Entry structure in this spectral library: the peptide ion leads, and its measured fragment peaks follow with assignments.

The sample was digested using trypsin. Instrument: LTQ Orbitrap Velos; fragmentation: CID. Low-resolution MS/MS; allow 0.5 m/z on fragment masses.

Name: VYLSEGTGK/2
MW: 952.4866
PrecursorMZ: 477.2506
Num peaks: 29
136.0 3 imm(Y)
235.1 26 a_2
236.1 1
263.1 28 b_2
264.1 1
331.2 1
346.4 2
362.3 3 y_4
364.0 8
376.2 8 b_3
417.0 4
427.9 3 y_8++
445.4 1
454.7 1
458.4 2
459.4 4
463.1 2
467.5 9
468.4 13 prec-H2O++
491.3 3 y_5
578.3 30 y_6
579.3 3 y_6 isotope
592.3 1 b_5
673.4 2 y_7-H2O
691.4 100 y_7
692.4 17 y_7 isotope
755.5 1
854.5 6 y_8
855.5 2 y_8 isotope
Probability: 99%

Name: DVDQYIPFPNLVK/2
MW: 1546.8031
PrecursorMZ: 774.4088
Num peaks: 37
407.2 2
458.1 2 b_4
503.0 1
520.2 2
570.3 8 y_5
571.3 1 y_5 isotope
593.1 2
600.4 2
602.2 1
603.3 2
604.2 3 b_5-NH3
610.0 1
617.2 2
619.3 1
621.2 15 b_5
622.2 1 b_5 isotope
635.2 1
667.4 1
689.3 2
699.2 1
706.2 3 a_6
716.3 5 b_6-H2O
717.3 7
734.3 39 b_6
735.3 5 b_6 isotope
756.5 1
814.4 100 y_7
815.4 24 y_7 isotope
927.5 20 y_8
928.5 6 y_8 isotope
978.4 5 b_8
979.4 2 b_8 isotope
1090.5 7 y_9
1091.6 2 y_9 isotope
1302.5 1
1401.6 2 b_12
1402.7 1 b_12 isotope
Probability: 99%